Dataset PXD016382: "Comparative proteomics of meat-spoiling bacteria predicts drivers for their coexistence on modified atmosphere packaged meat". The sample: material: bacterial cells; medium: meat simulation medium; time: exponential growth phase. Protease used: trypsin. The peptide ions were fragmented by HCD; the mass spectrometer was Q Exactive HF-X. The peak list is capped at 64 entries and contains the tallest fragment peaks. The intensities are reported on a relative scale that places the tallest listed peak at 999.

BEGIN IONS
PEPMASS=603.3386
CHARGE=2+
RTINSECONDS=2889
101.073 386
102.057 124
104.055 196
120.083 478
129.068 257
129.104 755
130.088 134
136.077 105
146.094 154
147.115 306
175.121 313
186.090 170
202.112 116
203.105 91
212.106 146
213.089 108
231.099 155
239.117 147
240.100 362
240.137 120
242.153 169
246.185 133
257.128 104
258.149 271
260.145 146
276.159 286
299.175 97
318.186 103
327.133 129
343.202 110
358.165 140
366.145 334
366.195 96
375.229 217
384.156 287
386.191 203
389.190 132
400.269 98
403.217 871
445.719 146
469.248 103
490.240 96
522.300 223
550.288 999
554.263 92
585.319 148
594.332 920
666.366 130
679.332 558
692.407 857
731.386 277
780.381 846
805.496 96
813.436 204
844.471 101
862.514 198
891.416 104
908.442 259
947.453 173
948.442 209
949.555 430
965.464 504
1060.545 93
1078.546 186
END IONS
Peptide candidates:
- QQSGIGLFVEK (confidence 0.99)
Chemical formula: C54H88N14O17 | Precursor mass error: +14.5 ppm | Matched intensity: 44% | Bonds covered: 8 of 10 | From protein: Sucrose-6-phosphate hydrolase (RAK27_02520, A0AAW9JPM2) | Residues: 469-479 | Species: Carnobacterium maltaromaticum | Precursor neutral mass: 1204.663 Da | Cleavage: one end was not made by the enzyme | Order taken from the database: G6-L7
Labelled peaks:
101.073,a1
102.057,immonium E
120.083,immonium F
129.104,y1-H2O
130.088,y1-NH3
147.115,y1
239.117,b2-H2O
240.100,b2-NH3
257.128,b2
258.149,y2-H2O
276.159,y2
318.186,internal GLF
327.133,b3-NH3
375.229,y3
384.156,b4-NH3
522.300,y4
554.263,b6-NH3
594.332,p-H2O(2+)
666.366,b7-H2O
692.407,y6
805.496,y7
813.436,b8-H2O
862.514,y8
949.555,y9